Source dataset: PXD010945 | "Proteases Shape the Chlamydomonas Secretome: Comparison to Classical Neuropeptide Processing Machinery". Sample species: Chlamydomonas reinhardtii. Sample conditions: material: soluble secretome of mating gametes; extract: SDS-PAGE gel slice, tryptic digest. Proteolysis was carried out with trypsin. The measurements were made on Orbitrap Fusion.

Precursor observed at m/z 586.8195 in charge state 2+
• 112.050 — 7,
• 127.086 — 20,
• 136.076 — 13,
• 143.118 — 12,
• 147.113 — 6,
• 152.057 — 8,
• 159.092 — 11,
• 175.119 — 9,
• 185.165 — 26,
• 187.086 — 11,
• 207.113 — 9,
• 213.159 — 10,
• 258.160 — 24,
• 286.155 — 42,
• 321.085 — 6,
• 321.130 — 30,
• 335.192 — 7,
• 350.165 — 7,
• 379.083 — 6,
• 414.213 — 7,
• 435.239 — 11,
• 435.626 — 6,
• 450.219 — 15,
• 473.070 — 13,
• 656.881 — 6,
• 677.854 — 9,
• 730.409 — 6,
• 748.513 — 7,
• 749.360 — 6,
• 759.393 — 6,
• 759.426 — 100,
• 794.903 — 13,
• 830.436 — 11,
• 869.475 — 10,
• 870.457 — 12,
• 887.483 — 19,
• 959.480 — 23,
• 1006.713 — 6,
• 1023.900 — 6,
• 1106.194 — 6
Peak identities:
mz,ion
147.113,y(1) +K
335.192,y(3) +TS
450.219,y(4) +D
759.426,y(7) +PLV
887.483,y(8) +Q
286.155,b(2) +VW
414.213,b(3) +Q
869.475,y(8)-18
870.457,y(8)-17
435.239,y(8)-18^2
258.160,a(2)
185.165,int LV-28
213.159,int LV
159.092,W immonium
Rank 1: VWQPLVDTSK
Confidence: 99%
Calculated mass: 1171.6237 Da | Share of listed intensity explained: 54% | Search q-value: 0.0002